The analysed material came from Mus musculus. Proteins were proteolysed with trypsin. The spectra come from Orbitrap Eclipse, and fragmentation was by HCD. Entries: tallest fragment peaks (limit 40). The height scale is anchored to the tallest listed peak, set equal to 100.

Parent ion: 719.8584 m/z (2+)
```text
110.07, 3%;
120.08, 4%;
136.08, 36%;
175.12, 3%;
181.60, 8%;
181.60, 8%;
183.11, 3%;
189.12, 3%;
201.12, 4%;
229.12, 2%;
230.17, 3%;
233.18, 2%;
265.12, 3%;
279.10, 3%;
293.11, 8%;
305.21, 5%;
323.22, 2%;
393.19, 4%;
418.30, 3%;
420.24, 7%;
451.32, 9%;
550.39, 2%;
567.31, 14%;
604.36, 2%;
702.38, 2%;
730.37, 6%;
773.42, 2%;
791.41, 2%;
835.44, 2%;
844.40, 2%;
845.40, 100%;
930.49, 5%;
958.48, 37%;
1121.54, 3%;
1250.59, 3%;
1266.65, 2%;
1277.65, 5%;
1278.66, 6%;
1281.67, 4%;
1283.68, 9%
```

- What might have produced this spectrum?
  [TMTpro]-DFYDIYEVA 99%

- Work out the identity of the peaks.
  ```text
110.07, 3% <?>;
120.08, 4% <immonium F>;
136.08, 36% <immonium Y>;
175.12, 3% <?>;
181.60, 8% <?>;
181.60, 8% <?>;
183.11, 3% <?>;
189.12, 3% <y2>;
201.12, 4% <internal DI-CO>;
229.12, 2% <internal DI>;
230.17, 3% <?>;
233.18, 2% <?>;
265.12, 3% <internal YE-CO>;
279.10, 3% <internal YD>;
293.11, 8% <internal YE>;
305.21, 5% <whole tag>;
323.22, 2% <?>;
393.19, 4% <?>;
418.30, 3% <?>;
420.24, 7% <b1>;
451.32, 9% <?>;
550.39, 2% <?>;
567.31, 14% <b2>;
604.36, 2% <?>;
702.38, 2% <a3>;
730.37, 6% <b3>;
773.42, 2% <?>;
791.41, 2% <?>;
835.44, 2% <?>;
844.40, 2% <?>;
845.40, 100% <b4>;
930.49, 5% <a5>;
958.48, 37% <b5>;
1121.54, 3% <b6>;
1250.59, 3% <b7>;
1266.65, 2% <?>;
1277.65, 5% <?>;
1278.66, 6% <?>;
1281.67, 4% <?>;
1283.68, 9% <?>
```